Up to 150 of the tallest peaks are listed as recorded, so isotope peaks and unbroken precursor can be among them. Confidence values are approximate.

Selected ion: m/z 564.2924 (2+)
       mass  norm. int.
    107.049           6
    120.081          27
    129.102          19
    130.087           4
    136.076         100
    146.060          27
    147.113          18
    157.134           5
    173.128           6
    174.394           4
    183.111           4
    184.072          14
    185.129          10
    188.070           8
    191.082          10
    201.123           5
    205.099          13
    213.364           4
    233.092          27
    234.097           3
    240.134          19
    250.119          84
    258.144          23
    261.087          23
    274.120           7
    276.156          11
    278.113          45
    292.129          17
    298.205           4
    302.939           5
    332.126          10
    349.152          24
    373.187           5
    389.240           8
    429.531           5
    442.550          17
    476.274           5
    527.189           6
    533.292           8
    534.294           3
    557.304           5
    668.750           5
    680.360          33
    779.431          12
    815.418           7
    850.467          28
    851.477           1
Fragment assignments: {"147.11": "y1", "276.16": "y2", "389.24": "y3", "476.27": "y4", "533.29": "y5", "680.36": "y6", "779.43": "y7", "850.47": "y8", "278.11": "b2", "349.15": "b3", "129.10": "y1-H2O", "130.09": "y1-NH3", "258.14": "y2-H2O", "261.09": "b2-NH3", "332.13": "b3-NH3", "250.12": "a2", "173.13": "internal SI-CO", "183.11": "internal SI-H2O", "201.12": "internal SI", "205.10": "internal FG", "274.12": "internal FGS-H2O", "292.13": "internal FGS", "120.08": "imm F", "136.08": "imm Y", "534.29": "y5 M+1", "851.48": "y8 M+1"}
Peptide candidates: {"NYAVFGSIEK": "high, 99%"}
Calculated monoisotopic mass: 1126.5659 Da | Explained intensity: 73% | Bond coverage: 8 of 9 | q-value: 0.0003 | Observed mass: 1126.570 Da | Stretches of unproven order: N1-Y2

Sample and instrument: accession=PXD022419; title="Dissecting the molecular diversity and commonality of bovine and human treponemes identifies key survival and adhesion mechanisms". Experimental condition: material: cell pellet. Peptides were produced with trypsin as the protease. For these measurements the instrument was Q Exactive.